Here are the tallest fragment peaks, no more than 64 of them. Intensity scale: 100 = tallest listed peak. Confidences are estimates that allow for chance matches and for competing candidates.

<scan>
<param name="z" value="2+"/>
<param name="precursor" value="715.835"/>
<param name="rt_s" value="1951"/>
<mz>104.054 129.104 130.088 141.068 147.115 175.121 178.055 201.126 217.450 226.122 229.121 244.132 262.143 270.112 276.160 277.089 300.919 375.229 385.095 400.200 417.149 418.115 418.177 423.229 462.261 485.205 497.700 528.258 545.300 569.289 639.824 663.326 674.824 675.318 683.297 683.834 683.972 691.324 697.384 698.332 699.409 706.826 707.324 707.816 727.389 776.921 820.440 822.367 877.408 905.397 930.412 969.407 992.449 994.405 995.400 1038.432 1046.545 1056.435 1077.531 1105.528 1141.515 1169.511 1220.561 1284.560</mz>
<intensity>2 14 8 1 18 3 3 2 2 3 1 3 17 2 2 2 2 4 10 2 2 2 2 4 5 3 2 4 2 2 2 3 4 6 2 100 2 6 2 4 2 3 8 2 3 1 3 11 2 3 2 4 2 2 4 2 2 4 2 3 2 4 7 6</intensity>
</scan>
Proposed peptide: RNEQYMM(+15.99)SLDK [95%]
Calculated monoisotopic mass: 1429.6330 Da
Share of listed intensity explained: 69%
Backbone bonds with an ion: 8 of 10
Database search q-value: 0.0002
Source protein: DUF1129 family protein (RAK27_13035, A0AAW9K756)
Position in protein: 23-33
Interpreted peaks:
M immonium	104.05
y1-18	129.10
y1-17	130.09
y1	147.12
y2-18	244.13
y2	262.14
y3	375.23
b3	400.20
y4	462.26
b7^2	485.21
b4	528.26
y5-64	545.30
a5	663.33
precursor-64^2	683.83
b5	691.32
precursor-18^2	706.83
precursor-17^2	707.32
b6	822.37
b7	969.41
b8-18	1038.43
b8	1056.44
b9-64	1105.53
b9	1169.51
b10	1284.56

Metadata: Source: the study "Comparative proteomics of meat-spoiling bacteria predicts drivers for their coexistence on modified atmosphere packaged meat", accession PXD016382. Recorded for this sample: material: bacterial cells; medium: meat simulation medium; time: exponential growth phase. Proteolysis: trypsin. The measurements used Q Exactive HF-X as the mass spectrometer and HCD for fragmentation.